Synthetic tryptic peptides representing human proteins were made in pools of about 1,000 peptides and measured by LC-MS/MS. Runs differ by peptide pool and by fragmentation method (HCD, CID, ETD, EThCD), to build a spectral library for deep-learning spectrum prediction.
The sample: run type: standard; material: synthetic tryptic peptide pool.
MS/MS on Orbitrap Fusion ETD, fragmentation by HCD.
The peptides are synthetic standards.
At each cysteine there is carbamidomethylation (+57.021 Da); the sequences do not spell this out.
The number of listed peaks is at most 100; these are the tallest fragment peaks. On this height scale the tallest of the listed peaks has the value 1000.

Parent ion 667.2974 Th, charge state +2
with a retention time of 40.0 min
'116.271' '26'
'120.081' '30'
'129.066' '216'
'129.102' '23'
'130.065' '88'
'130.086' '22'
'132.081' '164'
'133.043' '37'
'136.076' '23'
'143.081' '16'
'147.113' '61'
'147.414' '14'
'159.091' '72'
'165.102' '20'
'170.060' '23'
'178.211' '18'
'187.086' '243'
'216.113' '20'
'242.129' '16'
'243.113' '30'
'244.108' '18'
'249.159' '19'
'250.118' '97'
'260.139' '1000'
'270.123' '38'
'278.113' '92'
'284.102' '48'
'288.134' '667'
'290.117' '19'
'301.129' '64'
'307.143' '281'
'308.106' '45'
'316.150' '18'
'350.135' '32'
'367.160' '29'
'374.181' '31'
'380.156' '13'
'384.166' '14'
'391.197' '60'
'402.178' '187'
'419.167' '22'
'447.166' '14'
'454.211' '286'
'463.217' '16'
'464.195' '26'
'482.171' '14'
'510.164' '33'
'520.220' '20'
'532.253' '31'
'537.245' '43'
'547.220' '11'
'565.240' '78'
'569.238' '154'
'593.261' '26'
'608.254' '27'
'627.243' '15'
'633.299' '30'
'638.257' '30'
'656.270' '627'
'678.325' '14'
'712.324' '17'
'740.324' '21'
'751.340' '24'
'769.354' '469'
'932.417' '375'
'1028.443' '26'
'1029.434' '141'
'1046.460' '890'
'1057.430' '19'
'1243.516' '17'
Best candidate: TWNYISDFCK (very strong)
Chemical formula: C61H84N14O18S
Intensity explained: 83%
Backbone bonds with an ion: 8 of 9
Neutral mass: 1332.580 Da
Residues the ladder does not order: T1-W2
Peak labels:
147.11,y1
307.14,y2
454.21,y3
569.24,y4
656.27,y5
769.35,y6
932.42,y7
1046.46,y8
288.13,b2
402.18,b3
565.24,b4
678.33,b5
129.10,y1-H2O
130.09,y1-NH3
290.12,y2-NH3
638.26,y5-H2O
751.34,y6-H2O
1028.44,y8-H2O
1029.43,y8-NH3
608.25,y9-NH3(2+)
270.12,b2-H2O
384.17,b3-H2O
260.14,a2
374.18,a3
537.25,a4
250.12,int(NY-CO)
278.11,int(NY)
301.13,int(WN)
308.11,int(FC)
316.15,int(ISD)
350.14,int(SDF)
391.20,int(NYI)
463.22,int(ISDF)
464.20,int(WNY)
510.16,int(SDFC)
120.08,immonium F
133.04,immonium C(cam)
136.08,immonium Y
159.09,immonium W